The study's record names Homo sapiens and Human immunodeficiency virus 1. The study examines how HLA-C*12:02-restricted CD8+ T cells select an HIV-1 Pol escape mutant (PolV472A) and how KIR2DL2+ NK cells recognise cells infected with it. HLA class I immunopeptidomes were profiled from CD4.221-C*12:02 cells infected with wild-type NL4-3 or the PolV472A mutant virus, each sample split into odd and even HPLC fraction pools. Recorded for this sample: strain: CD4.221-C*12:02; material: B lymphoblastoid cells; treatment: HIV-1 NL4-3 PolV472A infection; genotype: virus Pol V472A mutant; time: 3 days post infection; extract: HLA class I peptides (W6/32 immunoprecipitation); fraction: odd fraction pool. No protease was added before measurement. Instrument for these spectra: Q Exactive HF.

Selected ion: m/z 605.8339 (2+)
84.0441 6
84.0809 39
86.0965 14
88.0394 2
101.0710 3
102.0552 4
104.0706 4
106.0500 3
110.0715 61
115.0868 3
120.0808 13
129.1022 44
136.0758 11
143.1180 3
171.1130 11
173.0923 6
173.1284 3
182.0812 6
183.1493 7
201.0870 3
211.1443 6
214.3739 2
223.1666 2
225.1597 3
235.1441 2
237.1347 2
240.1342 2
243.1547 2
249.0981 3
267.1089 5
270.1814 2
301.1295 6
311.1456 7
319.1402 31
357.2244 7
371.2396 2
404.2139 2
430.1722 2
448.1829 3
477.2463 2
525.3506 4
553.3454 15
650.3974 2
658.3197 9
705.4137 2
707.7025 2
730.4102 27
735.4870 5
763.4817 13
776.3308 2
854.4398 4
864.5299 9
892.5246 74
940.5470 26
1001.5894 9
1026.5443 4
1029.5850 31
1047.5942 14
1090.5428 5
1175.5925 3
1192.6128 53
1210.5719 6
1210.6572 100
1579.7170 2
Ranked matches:
- VTRPVPLEHY - confident
PTMs: none | Chemical formula: C56H87N15O15 | Theoretical neutral mass: 1209.6506 Da | Precursor mass error: +2.2 ppm | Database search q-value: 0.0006 | Precursor neutral mass: 1209.653 Da | Stretches of unproven order: V1-R3, P4-V5
Marked peaks: 84.04 -> Imm-E-18, 86.10 -> Imm-L/I, 102.06 -> Imm-E, 110.07 -> Imm-H, 136.08 -> Imm-Y, 173.13 -> a2, 182.08 -> y1, 301.13 -> y2-18, 319.14 -> y2, 357.22 -> b3, 430.17 -> y3-18, 448.18 -> y3, 477.25 -> internal PLEH, 525.35 -> a5, 553.35 -> b5, 650.40 -> b6, 658.32 -> y5, 735.49 -> a7, 763.48 -> b7, 854.44 -> y7, 864.53 -> a8, 892.52 -> b8, 1001.59 -> a9, 1029.59 -> b9, 1210.66 -> p